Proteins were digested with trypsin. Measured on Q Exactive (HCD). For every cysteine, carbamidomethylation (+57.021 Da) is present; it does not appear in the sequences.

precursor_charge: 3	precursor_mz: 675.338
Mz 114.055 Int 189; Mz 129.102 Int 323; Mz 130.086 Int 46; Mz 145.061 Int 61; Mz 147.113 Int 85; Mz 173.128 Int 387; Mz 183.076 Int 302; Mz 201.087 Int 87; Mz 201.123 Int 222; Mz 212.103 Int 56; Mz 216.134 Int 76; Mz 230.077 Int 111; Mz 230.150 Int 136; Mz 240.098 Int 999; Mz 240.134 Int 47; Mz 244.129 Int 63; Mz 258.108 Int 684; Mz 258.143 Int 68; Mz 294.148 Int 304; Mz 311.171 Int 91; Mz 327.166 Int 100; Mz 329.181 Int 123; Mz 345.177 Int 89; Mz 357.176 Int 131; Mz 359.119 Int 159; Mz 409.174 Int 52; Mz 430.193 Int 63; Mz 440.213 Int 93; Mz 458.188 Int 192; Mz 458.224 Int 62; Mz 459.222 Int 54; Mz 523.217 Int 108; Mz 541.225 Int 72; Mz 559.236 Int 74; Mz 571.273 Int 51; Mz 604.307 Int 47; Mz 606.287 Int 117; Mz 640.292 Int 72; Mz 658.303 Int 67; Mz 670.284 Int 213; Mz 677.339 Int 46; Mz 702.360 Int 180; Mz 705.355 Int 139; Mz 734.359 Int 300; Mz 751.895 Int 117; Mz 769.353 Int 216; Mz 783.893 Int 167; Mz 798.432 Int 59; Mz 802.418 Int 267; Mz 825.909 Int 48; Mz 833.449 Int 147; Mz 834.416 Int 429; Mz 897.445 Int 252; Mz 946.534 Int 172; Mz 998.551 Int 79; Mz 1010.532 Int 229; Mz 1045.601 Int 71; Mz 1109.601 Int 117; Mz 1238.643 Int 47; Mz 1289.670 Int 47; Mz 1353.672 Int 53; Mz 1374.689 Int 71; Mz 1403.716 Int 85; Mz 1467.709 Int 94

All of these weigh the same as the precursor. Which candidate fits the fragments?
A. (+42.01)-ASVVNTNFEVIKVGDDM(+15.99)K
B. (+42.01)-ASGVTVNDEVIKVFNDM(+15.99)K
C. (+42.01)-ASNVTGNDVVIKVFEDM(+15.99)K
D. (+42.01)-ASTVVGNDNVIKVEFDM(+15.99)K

Selected: B, (+42.01)-ASGVTVNDEVIKVFNDM(+15.99)K. A count of matched b and y ions gives 5 for A, 21 for B, 5 for C and 10 for D.

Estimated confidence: 99%
Labelled peaks:
147.11,y1
294.15,y2
409.17,y3
523.22,y4
670.28,y5
769.35,y6
897.45,y7
1010.53,y8
1109.60,y9
1238.64,y10
1353.67,y11
677.34,y11++
1467.71,y12
734.36,y12++
783.89,y13++
834.42,y14++
114.06,b1
201.09,b2
258.11,b3
357.18,b4
458.22,b5
129.10,y1-H2O
130.09,y1-NH3
230.15,y2-CH4SO
345.18,y3-CH4SO
459.22,y4-CH4SO
606.29,y5-CH4SO
705.36,y6-CH4SO
833.45,y7-CH4SO
946.53,y8-CH4SO
1045.60,y9-CH4SO
1289.67,y11-CH4SO
1403.72,y12-CH4SO
702.36,y12-CH4SO++
751.90,y13-CH4SO++
802.42,y14-CH4SO++
825.91,y14-NH3++
183.08,b2-H2O
240.10,b3-H2O
440.21,b5-H2O
329.18,a4
145.06,internal-SG
173.13,internal-VT-CO
201.12,internal-VT
230.08,internal-ND
240.13,internal-GVT-H2O
244.13,internal-SGV
258.14,internal-GVT
359.12,internal-NDE
430.19,internal-TVND
458.19,internal-VNDE